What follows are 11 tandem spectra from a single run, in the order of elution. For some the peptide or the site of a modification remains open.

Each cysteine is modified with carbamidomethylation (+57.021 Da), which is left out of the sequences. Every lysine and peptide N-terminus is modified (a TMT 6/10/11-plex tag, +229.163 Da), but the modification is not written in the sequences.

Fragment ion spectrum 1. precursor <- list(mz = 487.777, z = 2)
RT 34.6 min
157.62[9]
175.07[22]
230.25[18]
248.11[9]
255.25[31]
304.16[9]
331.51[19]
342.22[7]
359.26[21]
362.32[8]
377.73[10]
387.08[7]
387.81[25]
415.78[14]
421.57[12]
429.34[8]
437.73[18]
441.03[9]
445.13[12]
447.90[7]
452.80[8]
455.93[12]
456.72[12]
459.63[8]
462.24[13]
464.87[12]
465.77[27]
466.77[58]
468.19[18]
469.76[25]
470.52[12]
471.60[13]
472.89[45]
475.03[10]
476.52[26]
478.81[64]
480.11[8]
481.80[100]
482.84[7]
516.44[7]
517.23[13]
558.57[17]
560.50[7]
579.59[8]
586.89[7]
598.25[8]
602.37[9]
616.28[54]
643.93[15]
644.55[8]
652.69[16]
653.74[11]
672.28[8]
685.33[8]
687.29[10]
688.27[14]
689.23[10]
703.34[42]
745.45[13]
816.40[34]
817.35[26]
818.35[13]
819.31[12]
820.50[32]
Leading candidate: EGTVSPR
Confidence: 80%
Fragment matches: 175.07 = y1 | 616.28 = y6 | 517.23 = b3 | 703.34 = b5 | 342.22 = y3-17 | 685.33 = b5-18 | 359.26 = b1 or y3 | 478.81 = p-18^2

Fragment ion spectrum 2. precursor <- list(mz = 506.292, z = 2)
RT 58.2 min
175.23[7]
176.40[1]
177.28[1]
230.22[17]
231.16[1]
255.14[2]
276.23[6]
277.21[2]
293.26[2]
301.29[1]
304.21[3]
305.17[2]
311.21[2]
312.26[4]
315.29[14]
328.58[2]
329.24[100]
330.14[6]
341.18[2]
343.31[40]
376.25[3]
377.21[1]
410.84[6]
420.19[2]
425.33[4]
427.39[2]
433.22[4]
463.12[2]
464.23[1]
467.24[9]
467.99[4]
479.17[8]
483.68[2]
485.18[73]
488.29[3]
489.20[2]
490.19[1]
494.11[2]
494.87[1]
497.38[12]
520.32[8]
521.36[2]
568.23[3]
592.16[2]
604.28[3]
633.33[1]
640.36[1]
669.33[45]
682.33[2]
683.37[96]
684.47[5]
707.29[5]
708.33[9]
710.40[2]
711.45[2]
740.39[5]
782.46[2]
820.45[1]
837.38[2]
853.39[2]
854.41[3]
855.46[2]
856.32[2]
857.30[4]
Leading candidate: IPGADGPR
Confidence: 75%
Fragment matches: 175.23 = y1 | 329.24 = y3 | 669.33 = y7 | 343.31 = b1 | 497.38 = b3 | 683.37 = b5 | 740.39 = b6 | 312.26 = y3-17 | 315.29 = a1 | 684.47 = b5 M+1

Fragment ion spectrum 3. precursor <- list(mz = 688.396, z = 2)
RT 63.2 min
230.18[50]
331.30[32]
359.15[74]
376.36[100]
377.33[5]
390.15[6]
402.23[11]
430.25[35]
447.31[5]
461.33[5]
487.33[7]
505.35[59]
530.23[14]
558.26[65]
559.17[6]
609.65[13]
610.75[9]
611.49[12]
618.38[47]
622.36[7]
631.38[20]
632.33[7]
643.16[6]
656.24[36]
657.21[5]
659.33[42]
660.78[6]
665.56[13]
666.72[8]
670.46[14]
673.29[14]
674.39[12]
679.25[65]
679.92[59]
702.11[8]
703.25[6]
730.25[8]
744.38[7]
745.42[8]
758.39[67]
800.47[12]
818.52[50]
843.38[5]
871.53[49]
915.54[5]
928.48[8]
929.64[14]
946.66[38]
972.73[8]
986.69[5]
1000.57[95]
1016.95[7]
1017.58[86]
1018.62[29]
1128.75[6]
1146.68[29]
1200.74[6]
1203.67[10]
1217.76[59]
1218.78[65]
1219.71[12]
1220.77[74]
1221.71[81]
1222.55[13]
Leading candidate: EAQEALEK
Confidence: 80%
Fragment matches: 376.36 = y1 | 505.35 = y2 | 618.38 = y3 | 818.52 = y5 | 946.66 = y6 | 1017.58 = y7 | 359.15 = b1 | 430.25 = b2 | 558.26 = b3 | 758.39 = b5 | 871.53 = b6 | 1000.57 = b7 | 487.33 = y2-18 | 800.47 = y5-18 | 928.48 = y6-18 | 331.30 = a1 | 402.23 = a2 | 530.23 = a3 | 679.25 = p-18^2 | 377.33 = y1 M+1 | 559.17 = b3 M+1 | 1018.62 = y7 M+1

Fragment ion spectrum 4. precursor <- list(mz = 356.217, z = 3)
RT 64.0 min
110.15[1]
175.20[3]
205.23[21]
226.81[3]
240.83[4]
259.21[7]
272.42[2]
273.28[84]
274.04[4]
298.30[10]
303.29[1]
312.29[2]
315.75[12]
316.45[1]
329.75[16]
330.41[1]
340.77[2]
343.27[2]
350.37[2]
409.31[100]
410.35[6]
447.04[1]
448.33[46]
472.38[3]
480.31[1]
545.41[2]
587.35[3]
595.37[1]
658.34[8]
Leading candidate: AFPIPHR
Confidence: 80%
Fragment matches: 175.20 = y1 | 312.29 = y2 | 409.31 = y3 | 205.23 = y3^2 | 448.33 = b2 | 545.41 = b3 | 658.34 = b4 | 329.75 = b4^2 | 273.28 = a1 | 350.37 = p-18^3 | 110.15 = Imm-H | 410.35 = y3 M+1

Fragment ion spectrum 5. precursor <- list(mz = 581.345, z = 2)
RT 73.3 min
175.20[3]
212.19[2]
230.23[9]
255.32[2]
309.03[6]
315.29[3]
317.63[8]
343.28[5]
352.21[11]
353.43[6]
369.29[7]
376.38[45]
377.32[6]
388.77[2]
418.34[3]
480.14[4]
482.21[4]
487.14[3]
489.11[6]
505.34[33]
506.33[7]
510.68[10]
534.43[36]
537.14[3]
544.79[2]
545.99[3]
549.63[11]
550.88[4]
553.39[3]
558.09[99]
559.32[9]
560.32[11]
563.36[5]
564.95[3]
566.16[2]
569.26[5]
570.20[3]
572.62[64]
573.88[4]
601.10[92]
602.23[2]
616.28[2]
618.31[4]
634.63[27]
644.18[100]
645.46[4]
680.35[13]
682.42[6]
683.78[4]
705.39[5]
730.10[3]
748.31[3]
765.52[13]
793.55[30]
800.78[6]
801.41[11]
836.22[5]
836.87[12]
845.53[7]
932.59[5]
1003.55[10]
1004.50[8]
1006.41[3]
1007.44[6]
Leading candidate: SYTVLPPR
Confidence: 55%
Fragment matches: 175.20 = y1 | 369.29 = y3 | 682.42 = y6 | 845.53 = y7 | 680.35 = b4 | 793.55 = b5 | 352.21 = y3-17 | 563.36 = b3-18 | 553.39 = a3 | 765.52 = a5 | 572.62 = p-18^2

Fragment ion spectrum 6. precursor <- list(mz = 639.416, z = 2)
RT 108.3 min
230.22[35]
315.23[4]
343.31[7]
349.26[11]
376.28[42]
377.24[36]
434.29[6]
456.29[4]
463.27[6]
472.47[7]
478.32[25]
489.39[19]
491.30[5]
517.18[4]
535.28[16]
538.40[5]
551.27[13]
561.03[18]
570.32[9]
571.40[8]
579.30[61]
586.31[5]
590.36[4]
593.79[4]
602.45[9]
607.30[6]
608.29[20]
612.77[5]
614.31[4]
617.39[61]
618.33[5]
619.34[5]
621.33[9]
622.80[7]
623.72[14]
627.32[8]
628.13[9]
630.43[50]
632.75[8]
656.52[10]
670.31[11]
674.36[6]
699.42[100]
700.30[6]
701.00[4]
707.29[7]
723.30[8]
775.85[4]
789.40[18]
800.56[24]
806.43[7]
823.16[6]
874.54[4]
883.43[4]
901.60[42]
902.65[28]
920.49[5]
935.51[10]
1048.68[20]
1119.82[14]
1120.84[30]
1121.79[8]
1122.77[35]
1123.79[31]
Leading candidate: FTTPLLK
Confidence: 95%
Theoretical neutral mass: 1276.8161 Da | Intensity explained: 42% | Bonds covered: 6 of 6
Fragment matches: 376.28 = y1 | 489.39 = y2 | 602.45 = y3 | 699.42 = y4 | 800.56 = y5 | 901.60 = y6 | 478.32 = b2 | 579.30 = b3 | 789.40 = b5 | 349.26 = a1 | 551.27 = a3 | 874.54 = a6 | 630.43 = p-18^2 | 700.30 = y4 M+1

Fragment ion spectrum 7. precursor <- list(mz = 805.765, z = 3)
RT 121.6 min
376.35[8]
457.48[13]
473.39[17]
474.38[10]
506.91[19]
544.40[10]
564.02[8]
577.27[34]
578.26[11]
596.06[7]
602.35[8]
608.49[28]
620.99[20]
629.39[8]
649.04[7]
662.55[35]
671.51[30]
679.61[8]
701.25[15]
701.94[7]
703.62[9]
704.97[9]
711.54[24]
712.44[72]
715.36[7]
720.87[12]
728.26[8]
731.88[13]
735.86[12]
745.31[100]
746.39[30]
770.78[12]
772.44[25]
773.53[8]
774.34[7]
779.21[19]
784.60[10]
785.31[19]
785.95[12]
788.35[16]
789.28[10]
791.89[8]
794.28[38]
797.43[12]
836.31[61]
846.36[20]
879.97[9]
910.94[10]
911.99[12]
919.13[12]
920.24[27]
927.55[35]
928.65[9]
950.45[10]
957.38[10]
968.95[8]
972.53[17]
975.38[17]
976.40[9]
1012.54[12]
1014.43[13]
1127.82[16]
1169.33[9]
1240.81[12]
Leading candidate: QSALANVVDITVETPAPGM[Oxidation]TR
Confidence: 90%
Theoretical neutral mass: 2414.2678 Da | Intensity explained: 46% | Bonds covered: 10 of 20
Fragment matches: 577.27 = y5 | 745.31 = y7 | 846.36 = y8 | 975.38 = y9 | 950.45 = y18^2 | 629.39 = b4 | 1012.54 = b8 | 1240.81 = b10 | 620.99 = b10^2 | 671.51 = b11^2 | 720.87 = b12^2 | 785.31 = b13^2 | 836.31 = b14^2 | 920.24 = b16^2 | 968.95 = b17^2 | 728.26 = y7-17 | 957.38 = y9-18 | 797.43 = b6-17 | 662.55 = b11-18^2 | 910.94 = b16-18^2 | 578.26 = y5 M+1 | 746.39 = y7 M+1 | 976.40 = y9 M+1

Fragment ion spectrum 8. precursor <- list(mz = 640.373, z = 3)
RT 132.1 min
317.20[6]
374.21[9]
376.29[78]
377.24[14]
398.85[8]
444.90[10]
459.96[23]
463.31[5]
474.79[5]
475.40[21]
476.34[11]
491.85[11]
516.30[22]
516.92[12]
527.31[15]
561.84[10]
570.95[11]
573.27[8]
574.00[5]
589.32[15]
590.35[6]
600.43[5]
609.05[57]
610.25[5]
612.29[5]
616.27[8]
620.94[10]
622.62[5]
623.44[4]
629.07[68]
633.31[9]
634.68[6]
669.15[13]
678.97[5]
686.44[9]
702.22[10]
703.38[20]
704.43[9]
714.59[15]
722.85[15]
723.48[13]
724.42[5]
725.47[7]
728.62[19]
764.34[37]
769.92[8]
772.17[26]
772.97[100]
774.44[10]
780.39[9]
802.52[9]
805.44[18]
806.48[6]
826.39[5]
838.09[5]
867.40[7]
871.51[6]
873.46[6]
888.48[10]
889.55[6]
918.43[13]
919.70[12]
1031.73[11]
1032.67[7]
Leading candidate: unassigned

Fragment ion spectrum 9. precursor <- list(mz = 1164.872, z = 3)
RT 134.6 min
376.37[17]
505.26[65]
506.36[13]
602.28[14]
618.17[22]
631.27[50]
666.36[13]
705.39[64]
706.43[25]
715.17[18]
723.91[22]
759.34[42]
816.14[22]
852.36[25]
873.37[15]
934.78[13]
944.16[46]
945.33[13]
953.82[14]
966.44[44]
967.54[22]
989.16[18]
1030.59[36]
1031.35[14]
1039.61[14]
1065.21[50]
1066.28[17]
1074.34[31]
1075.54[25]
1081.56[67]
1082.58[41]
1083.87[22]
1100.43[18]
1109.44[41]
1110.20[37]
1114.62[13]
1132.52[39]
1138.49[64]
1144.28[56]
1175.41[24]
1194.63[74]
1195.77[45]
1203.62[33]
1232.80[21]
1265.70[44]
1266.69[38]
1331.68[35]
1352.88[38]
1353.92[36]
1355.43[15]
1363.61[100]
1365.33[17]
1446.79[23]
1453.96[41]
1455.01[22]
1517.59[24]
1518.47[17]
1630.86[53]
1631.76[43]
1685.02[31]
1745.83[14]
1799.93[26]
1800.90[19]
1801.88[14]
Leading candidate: no peptide assigned

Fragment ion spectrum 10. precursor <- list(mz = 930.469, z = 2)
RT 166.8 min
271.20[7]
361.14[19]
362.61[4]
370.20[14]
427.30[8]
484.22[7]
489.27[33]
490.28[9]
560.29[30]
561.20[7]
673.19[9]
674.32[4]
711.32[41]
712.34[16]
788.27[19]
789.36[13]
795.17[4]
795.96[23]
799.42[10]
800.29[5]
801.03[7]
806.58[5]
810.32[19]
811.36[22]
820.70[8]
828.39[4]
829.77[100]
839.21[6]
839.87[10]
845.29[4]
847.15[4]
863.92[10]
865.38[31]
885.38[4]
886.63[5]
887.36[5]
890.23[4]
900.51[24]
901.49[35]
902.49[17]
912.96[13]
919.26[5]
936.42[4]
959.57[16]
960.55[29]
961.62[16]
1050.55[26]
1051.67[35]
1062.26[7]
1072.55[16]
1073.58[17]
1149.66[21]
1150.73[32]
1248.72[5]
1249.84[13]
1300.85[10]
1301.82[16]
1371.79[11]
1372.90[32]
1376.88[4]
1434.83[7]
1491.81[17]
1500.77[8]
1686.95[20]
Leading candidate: unassigned

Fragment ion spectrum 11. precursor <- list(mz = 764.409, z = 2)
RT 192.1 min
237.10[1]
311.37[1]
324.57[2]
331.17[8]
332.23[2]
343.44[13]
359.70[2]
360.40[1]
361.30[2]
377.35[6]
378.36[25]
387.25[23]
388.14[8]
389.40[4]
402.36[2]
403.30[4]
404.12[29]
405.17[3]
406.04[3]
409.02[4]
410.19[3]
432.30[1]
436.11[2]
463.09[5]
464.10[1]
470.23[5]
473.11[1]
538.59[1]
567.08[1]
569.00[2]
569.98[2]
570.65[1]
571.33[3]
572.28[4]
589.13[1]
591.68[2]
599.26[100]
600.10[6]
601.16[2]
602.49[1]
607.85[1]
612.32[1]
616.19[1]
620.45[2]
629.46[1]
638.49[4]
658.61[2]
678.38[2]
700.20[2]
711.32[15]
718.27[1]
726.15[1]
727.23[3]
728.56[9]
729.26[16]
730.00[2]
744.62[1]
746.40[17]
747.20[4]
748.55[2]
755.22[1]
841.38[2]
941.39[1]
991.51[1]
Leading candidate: unassigned

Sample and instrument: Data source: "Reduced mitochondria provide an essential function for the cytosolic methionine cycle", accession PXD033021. The biological source of the sample is Paratrimastix pyriformis. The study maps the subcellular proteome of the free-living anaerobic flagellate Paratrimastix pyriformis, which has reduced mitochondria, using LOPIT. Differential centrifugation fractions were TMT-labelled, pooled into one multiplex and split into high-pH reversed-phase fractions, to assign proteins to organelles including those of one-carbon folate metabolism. Experimental condition: material: cells; tmt channels: differential centrifugation subcellular fractions (LOPIT). Digestion was done with trypsin. Precursors were fragmented using CID; instrument: Orbitrap Fusion. The fragment scans are low resolution (about ±0.5 m/z).